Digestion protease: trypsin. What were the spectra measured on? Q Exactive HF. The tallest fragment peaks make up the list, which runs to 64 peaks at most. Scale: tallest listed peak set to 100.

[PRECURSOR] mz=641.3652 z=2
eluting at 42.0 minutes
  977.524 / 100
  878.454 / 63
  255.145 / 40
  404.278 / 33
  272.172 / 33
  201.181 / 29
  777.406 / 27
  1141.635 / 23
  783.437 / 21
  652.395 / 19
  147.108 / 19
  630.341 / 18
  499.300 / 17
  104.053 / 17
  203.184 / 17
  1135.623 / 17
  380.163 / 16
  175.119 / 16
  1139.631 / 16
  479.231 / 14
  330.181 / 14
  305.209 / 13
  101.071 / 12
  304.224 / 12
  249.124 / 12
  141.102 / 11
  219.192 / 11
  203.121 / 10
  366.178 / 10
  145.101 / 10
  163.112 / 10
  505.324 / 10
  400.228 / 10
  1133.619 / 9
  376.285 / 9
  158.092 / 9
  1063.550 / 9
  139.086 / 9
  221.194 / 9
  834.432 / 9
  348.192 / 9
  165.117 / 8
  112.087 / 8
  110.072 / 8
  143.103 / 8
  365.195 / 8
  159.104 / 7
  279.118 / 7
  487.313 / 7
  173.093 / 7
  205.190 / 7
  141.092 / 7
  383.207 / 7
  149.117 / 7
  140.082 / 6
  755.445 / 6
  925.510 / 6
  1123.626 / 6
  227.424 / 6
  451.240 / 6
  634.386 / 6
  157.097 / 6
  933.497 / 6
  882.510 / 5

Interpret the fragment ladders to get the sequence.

With a charge of 2+, the precursor at m/z 641.3652 amounts to 1280.716 Da as a neutral molecule.

y series, reading in from the C-terminus, initial value water plus a proton (19.018):
y1 175.119: +156.101 = R
y2 272.172: +97.053 = P
y3 400.228: +128.056 = Q
y4 499.300: +99.072 = V
y5 630.341: +131.041 = M
y6 777.406: +147.065 = F
y7 878.454: +101.048 = T
What remains between the final y ion and the whole peptide (MH+)? 403.27 = V with the terminal +304.21

b series, read from the N-terminus, beginning at a proton (1.007):
b1 404.278: +403.271 = V with the terminal +304.21
b2 505.324: +101.046 = T
b3 652.395: +147.071 = F
b4 783.437: +131.042 = M
b5 882.510: +99.073 = V
Subtracting water and the last b ion from MH+: 381.20 = unidentified residues

The peptide comes out as (+304.21)-VTFMVQPR, calculated mass 1280.722 Da.

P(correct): 99%
Fragment matches:
imm Q: 101.071
imm M: 104.053
imm R-NH3: 112.087
y1-NH3: 158.092
y1: 175.119
y2-NH3: 255.145
y2: 272.172
a1: 376.285
internal-TFM: 380.163
y3-NH3: 383.207
y3: 400.228
b1: 404.278
internal-TFMV: 479.231
b2-H2O: 487.313
y4: 499.300
b2: 505.324
y5: 630.341
b3-H2O: 634.386
b3: 652.395
a4: 755.445
y6: 777.406
b4: 783.437
y7: 878.454
b5: 882.510